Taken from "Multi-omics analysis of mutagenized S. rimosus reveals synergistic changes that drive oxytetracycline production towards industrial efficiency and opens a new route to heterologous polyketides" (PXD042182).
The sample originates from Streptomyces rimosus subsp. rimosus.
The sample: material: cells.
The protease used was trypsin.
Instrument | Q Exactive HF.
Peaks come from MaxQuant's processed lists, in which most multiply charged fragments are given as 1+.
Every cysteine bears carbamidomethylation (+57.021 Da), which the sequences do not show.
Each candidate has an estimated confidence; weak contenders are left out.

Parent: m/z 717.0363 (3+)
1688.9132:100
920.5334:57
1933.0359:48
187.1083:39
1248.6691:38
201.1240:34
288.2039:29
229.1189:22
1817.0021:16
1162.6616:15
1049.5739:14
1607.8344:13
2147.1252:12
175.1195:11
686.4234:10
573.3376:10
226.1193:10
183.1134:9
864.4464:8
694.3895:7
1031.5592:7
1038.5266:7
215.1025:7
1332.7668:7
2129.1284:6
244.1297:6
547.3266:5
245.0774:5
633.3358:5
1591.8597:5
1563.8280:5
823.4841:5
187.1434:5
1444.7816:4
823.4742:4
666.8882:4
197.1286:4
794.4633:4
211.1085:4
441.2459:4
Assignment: EVLDECAGLLEPHLGLDLR (almost certain, 99%)
Mods: only the fixed ones
Monoisotopic mass: 2148.0885 Da
Backbone bonds with an ion: 11 of 18
Taxon: Streptomyces rimosus
Measured neutral mass: 2148.087 Da
Matched peaks: 175.1195 y1 | 288.2039 y2 | 573.3376 y5 | 686.4234 y6 | 823.4742 y7 | 920.5334 y8 | 1049.5739 y9 | 1162.6616 y10 | 1332.7668 y12 | 666.8882 y12++ | 1563.8280 y14 | 229.1189 b2 | 1031.5592 y9-H2O | 211.1085 b2-H2O | 201.1240 a2 | 633.3358 int. PHLGLD